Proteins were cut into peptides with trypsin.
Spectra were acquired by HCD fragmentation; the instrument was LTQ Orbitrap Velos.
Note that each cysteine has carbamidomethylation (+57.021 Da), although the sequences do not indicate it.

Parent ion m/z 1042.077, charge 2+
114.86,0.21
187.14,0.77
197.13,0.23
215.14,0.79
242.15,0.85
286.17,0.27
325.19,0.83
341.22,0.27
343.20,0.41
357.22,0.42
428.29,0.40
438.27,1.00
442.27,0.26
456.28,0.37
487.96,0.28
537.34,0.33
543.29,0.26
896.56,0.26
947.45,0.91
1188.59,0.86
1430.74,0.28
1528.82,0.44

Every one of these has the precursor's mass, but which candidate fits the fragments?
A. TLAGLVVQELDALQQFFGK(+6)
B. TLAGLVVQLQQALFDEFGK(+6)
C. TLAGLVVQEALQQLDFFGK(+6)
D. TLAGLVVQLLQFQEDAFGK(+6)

D, namely TLAGLVVQLLQFQEDAFGK(+6). Per candidate, the matched b and y ions number 6 for A, 7 for B, 6 for C and 9 for D.

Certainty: almost certain
Identified fragments: 438.27 is b5-H2O, 947.45 is y8, 1188.59 is y10, 242.15 is internal-QL, 325.19 is b4-H2O, 215.14 is b2, 187.14 is a2, 1528.82 is y13, 357.22 is y3, 343.20 is b4, 428.29 is a5, 456.28 is b5, 537.34 is b6-H2O, 341.22 is internal-VQL, 286.17 is b3, 543.29 is y5, 197.13 is b2-H2O